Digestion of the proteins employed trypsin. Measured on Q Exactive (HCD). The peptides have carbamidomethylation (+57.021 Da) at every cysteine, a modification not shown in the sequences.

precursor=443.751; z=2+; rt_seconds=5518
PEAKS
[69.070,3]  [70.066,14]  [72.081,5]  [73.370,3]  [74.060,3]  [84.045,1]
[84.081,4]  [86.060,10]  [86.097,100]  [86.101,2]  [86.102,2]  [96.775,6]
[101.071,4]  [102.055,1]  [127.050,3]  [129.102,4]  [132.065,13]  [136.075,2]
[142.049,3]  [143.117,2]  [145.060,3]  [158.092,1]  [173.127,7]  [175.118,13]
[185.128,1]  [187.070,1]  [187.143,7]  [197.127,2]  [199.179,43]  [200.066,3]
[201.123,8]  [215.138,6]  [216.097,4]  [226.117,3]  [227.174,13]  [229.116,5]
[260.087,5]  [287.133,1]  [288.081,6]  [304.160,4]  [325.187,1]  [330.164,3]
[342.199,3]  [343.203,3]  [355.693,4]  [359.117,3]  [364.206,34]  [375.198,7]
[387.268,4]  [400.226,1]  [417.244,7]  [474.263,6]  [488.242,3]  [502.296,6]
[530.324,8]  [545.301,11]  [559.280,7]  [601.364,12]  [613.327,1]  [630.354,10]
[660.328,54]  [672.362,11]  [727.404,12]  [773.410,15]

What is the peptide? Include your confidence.
#1 ILDAVAER | 95%

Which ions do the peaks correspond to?
72.081 (Imm-V) | 84.045 (Imm-E-H2O) | 86.097 (Imm-L/I) | 102.055 (Imm-E) | 158.092 (y1-NH3) | 175.118 (y1) | 187.070 (int DA) | 199.179 (a2) | 201.123 (int LD-CO) | 227.174 (b2) | 229.116 (int LD) | 287.133 (y2-NH3) | 304.160 (y2) | 342.199 (b3) | 375.198 (y3) | 474.263 (y4) | 545.301 (y5) | 660.328 (y6) | 773.410 (y7)

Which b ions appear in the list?
b2 and b3.

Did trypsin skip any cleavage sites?
Count: 0.

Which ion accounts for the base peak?
The ion at m/z 86.097 is Imm-L/I, corresponding to the immonium ion of leucine or isoleucine.

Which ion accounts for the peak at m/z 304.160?
m/z 304.160 is labelled y2, which refers to the last 2 residues (ER), charge 1+.